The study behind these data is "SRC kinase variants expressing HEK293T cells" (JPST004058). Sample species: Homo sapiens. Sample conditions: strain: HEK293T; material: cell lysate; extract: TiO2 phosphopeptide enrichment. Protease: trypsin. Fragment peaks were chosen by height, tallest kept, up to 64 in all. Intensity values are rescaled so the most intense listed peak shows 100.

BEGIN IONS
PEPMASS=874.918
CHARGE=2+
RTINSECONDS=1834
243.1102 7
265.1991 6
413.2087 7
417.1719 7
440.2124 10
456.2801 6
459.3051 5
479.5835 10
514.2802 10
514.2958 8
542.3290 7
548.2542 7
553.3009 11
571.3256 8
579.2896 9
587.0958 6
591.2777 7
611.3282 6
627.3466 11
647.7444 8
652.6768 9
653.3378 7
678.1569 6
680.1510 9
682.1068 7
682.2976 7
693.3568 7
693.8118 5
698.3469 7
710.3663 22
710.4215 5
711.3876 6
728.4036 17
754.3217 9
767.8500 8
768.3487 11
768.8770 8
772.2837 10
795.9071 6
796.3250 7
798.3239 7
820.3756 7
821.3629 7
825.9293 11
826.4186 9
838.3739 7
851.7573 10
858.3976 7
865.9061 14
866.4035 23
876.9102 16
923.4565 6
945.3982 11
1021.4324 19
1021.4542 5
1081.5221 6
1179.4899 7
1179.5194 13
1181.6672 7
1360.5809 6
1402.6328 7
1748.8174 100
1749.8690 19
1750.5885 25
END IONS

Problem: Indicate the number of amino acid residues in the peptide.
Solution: The peptide is 15 residues long.

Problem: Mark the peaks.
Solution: 514.2958 (y4); 796.3250 (y6); 1021.4324 (y8); 1179.4899 (y10); 767.8500 (y13^2); 627.3466 (b6); 728.4036 (b7); 698.3469 (y6-H3PO4); 826.4186 (y7-H3PO4); 923.4565 (y8-H3PO4); 1081.5221 (y10-H3PO4); 1402.6328 (y12-H2O); 440.2124 (b4-NH3); 553.3009 (b5-NH3); 825.9293 (precursor-H3PO4^2); 865.9061 (precursor-H2O^2); 866.4035 (precursor-NH3^2); 1748.8174 (precursor); 768.3487 (y13^2 iso1)

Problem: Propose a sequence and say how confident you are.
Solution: TLNQLGTPQDS[Phospho]PELR, very strong, 99%

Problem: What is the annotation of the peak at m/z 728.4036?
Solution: Ion: b7. m/z: 728.4036. Corresponds to the first 7 residues (TLNQLGT), charge 1+.